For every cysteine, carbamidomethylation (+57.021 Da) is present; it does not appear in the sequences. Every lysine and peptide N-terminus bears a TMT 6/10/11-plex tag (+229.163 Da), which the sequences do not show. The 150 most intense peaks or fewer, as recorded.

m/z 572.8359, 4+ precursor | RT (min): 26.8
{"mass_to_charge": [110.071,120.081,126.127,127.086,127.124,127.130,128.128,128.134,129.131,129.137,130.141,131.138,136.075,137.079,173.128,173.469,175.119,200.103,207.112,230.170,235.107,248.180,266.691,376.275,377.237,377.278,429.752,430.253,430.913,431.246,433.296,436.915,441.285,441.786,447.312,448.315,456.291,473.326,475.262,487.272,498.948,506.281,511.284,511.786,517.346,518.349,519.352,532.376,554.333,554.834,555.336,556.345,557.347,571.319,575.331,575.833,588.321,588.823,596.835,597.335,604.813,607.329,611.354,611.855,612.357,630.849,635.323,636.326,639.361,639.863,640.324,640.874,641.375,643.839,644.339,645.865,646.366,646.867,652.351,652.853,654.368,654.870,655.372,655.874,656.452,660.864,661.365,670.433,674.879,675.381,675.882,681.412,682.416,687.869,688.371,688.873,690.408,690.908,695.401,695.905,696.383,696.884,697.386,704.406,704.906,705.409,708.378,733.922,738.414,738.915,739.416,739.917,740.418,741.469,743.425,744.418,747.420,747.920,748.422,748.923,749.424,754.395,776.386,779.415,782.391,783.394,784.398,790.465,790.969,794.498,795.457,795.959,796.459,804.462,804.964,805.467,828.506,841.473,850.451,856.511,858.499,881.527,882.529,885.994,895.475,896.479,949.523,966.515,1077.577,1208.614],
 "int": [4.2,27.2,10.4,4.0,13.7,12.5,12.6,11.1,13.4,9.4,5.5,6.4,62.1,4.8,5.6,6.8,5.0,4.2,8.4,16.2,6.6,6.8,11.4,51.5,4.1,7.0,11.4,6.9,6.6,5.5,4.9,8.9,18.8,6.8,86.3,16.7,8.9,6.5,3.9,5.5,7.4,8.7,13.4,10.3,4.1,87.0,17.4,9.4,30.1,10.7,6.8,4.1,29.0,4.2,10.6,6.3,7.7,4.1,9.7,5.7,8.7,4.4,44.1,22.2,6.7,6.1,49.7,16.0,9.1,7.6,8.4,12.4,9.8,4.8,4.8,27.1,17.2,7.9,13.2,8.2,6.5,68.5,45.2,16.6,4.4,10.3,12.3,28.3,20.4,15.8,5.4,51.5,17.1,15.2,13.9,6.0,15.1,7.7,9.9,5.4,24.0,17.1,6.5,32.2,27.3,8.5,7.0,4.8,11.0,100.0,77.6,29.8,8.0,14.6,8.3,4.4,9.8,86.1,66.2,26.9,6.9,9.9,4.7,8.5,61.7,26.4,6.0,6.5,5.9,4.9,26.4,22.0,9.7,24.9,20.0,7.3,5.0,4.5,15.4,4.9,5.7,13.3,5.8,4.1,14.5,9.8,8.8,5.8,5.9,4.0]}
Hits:
1) FKFPENSVSLYAAK, very strong
Molecular formula: C100[13C]12H173N20[15N]3O27 | Precursor error: -1.7 ppm | Share of listed intensity explained: 63% | Protein: 40S ribosomal protein S3 (CTHT_0026360, G0S6I7) | Species: Chaetomium thermophilum
Matched peaks:
| m/z | ion |
|---|---|
| 738.915 | b9-H2O++ |
| 518.349 | y3 |
| 447.312 | y2 |
| 747.920 | b9++ |
| 739.416 | b9-H2O++ M+1 |
| 654.870 | b7++ |
| 748.422 | b9++ M+1 |
| 136.075 | imm Y |
| 376.275 | y1 |
| 681.412 | y4 |
| 655.372 | b7++ M+1 |
| 611.354 | b6++ |
| 704.406 | b8++ |
| 554.333 | b5++ |
| 739.917 | b9-H2O++ M+2 |
| 704.906 | b8++ M+1 |
| 120.081 | imm F |
| 645.865 | b7-H2O++ |
| 748.923 | b9++ M+2 |
| 795.457 | b10-H2O++ |
| 804.462 | b10++ |
| 611.855 | b6++ M+1 |
| 795.959 | b10-H2O++ M+1 |
| 804.964 | b10++ M+1 |
| 441.285 | b3++ |
| 519.352 | y3 M+1 |
| 646.366 | b7-H2O++ M+1 |
| 682.416 | y4 M+1 |
| 448.315 | y2 M+1 |
| 655.874 | b7++ M+2 |
| 230.170 | cleaved tag |
| 127.124 | reporter ion |
| 129.131 | reporter ion |
| 881.527 | y6 |
| 128.128 | reporter ion |
| 127.130 | reporter ion |
| 128.134 | reporter ion |
| 554.834 | b5++ M+1 |
| 126.127 | reporter ion |
| 695.401 | b8-H2O++ |
| 796.459 | b10-H2O++ M+2 |
| 129.137 | reporter ion |
| 705.409 | b8++ M+2 |
| 207.112 | internal YA-CO |
| 740.418 | b9-H2O++ M+3 |
| 646.867 | b7-H2O++ M+2 |
| 805.467 | b10++ M+2 |
| 377.278 | y1 M+1 |
| 749.424 | b9++ M+3 |
| 555.336 | b5++ M+2 |
| 441.786 | b3++ M+1 |
| 612.357 | b6++ M+2 |
| 235.107 | internal YA |
| 131.138 | reporter ion |
| 882.529 | y6 M+1 |
| 130.141 | reporter ion |
| 695.905 | b8-H2O++ M+1 |
| 794.498 | y5 |
| 137.079 | imm Y M+1 |
| 377.237 | b1 |
| 885.994 | b11++ |
Probable co-eluting peptide: VLDLASGQAMQVAAHDAPIR (4+, m/z 573.81): y1 175.119, y4 456.291, b3 557.347, y5 571.319, b4 670.433, y6 708.378, b5 741.469, y7 779.415, b6 828.506, y8 850.451, y9 949.523, y10 1077.577, y11 1208.614

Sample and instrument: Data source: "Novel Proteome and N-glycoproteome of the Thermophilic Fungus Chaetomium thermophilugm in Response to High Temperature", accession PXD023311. The sample was prepared from Thermochaetoides thermophila. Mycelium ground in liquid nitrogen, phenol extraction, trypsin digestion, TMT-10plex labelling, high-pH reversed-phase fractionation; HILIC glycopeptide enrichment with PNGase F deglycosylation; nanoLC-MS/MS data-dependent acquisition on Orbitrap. Experimental condition: strain: CGMCC 3.17990; material: mycelium; medium: CCM medium; time: 3 days growth; temperature: 30, 50 and 55 °C mixed in one TMT set; fraction: 8. Peptides were generated by digestion with trypsin. Tandem mass spectra were obtained on Q Exactive Plus by means of HCD fragmentation.